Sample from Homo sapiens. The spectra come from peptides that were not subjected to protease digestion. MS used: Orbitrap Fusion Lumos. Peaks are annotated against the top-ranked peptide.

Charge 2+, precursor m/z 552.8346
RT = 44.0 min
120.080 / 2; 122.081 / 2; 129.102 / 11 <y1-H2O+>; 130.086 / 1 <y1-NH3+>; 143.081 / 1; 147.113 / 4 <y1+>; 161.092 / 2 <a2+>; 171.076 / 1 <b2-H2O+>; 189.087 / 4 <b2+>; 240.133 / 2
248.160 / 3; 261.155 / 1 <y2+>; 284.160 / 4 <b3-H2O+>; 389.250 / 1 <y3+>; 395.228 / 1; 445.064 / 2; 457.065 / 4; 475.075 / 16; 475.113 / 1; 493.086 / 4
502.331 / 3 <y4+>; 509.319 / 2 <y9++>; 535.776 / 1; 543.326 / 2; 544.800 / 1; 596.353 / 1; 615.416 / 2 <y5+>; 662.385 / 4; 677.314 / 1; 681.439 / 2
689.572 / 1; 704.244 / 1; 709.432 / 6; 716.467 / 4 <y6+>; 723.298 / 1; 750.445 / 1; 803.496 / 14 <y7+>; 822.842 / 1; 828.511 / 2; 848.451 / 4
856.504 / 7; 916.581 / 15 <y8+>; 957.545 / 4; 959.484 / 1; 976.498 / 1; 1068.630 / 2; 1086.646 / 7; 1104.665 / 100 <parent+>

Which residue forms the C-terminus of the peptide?
K (lysine).

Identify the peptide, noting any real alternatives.
STLSTILKNK (very high)

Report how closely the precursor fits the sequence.
Against the calculated m/z of 552.8348, the error is -0.3 ppm.

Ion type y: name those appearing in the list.
y1, y2, y3, y4, y5, y6, y7, y8 and y9.

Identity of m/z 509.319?
m/z 509.319 is due to y9++, that is, the last 9 residues (TLSTILKNK), charge 2+.